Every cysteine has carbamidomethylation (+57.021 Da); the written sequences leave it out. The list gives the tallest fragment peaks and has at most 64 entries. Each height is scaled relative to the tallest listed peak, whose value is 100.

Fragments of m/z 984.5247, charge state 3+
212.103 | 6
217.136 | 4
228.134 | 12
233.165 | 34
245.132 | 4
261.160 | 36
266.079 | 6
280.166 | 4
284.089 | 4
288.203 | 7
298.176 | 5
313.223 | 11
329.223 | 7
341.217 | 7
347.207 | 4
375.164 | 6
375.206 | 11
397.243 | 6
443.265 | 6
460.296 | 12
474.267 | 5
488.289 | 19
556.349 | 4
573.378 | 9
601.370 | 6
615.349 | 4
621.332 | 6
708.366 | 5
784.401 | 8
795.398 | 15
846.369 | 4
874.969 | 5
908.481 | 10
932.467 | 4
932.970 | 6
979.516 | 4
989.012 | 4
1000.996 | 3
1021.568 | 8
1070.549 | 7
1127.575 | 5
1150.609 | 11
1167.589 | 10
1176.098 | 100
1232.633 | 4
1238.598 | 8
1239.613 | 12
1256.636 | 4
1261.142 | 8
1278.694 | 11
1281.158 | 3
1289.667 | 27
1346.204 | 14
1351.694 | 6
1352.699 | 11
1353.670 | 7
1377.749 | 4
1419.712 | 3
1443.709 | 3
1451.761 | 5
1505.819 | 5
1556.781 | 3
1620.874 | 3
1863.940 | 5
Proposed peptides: {"IFIGGLPNYLNEDQVKELLSSFGELR": 0.99}
Modified residues: none | Formula: C135H211N33O41 | From protein: Splicing factor U2AF subunit (NEMVEDRAFT_v1g228171, A7RJT7) | Position in protein: 118-143 | Species: Nematostella vectensis | Measured neutral mass: 2950.552 Da
Ions assigned:
288.203 y2 +LR
474.267 y4 +GE
621.332 y5 +F
708.366 y6 +S
795.398 y7 +S
908.481 y8 +L
1021.568 y9 +L
1150.609 y10 +E
1278.694 y11 +K
1377.749 y12 +V
1505.819 y13 +Q
1620.874 y14 +D
1863.940 y16 +NE
932.467 y16^2
989.012 y17^2 +L
1070.549 y18^2 +Y
1127.575 y19^2 +N
1176.098 y20^2 +P
1232.633 y21^2 +L
1261.142 y22^2 +G
1289.667 y23^2 +G
1346.204 y24^2 +I
1419.712 y25^2 +F
261.160 b2 +IF
488.289 b5 +IGG
601.370 b6 +L
1167.589 y20-NH3^2
1281.158 y23-NH3^2
1556.781 b14-H2O
233.165 a2
573.378 a6
212.103 int PN
228.134 int LN
341.217 int IGGL
375.164 int PNY
932.970 y16^2+i

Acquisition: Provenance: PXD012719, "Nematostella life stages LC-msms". Source species: Nematostella vectensis. Digestion protease: trypsin. Measured on Q Exactive (HCD).